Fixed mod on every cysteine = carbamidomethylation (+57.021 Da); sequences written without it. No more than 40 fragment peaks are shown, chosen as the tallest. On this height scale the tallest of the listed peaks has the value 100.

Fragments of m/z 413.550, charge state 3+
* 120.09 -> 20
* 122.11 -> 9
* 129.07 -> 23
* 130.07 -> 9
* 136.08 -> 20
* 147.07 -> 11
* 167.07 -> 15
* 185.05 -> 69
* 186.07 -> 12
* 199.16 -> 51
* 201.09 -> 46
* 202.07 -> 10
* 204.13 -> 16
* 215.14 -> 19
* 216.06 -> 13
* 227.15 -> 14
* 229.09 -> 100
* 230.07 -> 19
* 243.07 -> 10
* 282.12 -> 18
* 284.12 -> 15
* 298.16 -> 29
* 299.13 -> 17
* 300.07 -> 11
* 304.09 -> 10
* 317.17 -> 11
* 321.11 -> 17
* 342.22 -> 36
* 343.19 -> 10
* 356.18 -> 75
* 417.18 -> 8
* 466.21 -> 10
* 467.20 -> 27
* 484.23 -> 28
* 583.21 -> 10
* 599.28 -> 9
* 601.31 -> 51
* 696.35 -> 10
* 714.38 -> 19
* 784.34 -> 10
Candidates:
* VEIIANDQGNR[Label:13C(6)15N(4)] [0.75]
* VEILANDQGNR[Label:13C(6)15N(4)] [0.25]
I/L variants: identical fragment masses.
Precursor neutral mass: 1237.628 Da
Fragment annotation (top candidate): 229.09 = b2 | 356.18 = y3 | 185.05 = y1 | 201.09 = a2 | 342.22 = b3 | 484.23 = y4 | 467.20 = y4-NH3 | 282.12 = y2-NH3 | 299.13 = y2 | 167.07 = y1-H2O | 784.34 = y7 | 466.21 = y4-H2O | 599.28 = y5

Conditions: The sample was obtained from Homo sapiens. The measurements were made on Orbitrap Fusion. Low-resolution MS/MS; allow 0.5 m/z on fragment masses.